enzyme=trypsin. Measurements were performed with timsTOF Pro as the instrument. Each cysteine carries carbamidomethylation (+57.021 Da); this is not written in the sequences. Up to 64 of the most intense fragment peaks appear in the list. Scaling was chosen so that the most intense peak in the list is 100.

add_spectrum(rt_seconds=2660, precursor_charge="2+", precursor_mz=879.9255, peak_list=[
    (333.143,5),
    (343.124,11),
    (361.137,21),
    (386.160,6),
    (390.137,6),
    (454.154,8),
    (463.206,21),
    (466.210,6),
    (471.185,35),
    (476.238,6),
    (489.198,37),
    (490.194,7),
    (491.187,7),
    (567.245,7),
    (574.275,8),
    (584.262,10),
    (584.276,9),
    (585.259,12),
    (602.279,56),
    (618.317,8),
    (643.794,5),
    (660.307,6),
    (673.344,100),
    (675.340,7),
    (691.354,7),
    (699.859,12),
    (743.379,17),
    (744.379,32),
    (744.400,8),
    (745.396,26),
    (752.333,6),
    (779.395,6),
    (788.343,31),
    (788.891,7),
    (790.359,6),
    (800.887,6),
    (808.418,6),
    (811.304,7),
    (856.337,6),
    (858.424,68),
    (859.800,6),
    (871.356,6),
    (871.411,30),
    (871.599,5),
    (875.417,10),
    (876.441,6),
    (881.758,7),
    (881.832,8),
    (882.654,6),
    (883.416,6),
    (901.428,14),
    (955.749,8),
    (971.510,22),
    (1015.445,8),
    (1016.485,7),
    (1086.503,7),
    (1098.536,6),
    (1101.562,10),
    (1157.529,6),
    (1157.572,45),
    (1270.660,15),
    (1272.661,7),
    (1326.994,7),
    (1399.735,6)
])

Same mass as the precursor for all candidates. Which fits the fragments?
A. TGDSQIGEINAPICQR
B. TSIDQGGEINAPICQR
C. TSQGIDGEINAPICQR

Result: A, TGDSQIGEINAPICQR.

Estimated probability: 0.99
Peak annotations:
* 463.206 = y3
* 673.344 = y5
* 744.379 = y6
* 858.424 = y7
* 971.510 = y8
* 1157.572 = y10
* 1270.660 = y11
* 699.859 = y12^2
* 743.379 = y13^2
* 800.887 = y14^2
* 361.137 = b4
* 489.198 = b5
* 602.279 = b6
* 788.343 = b8
* 901.428 = b9
* 1086.503 = b11
* 691.354 = y12-NH3^2
* 343.124 = b4-H2O
* 471.185 = b5-H2O
* 584.262 = b6-H2O
* 585.259 = b6-NH3
* 883.416 = b9-H2O
* 333.143 = a4
* 871.411 = precursor-NH3^2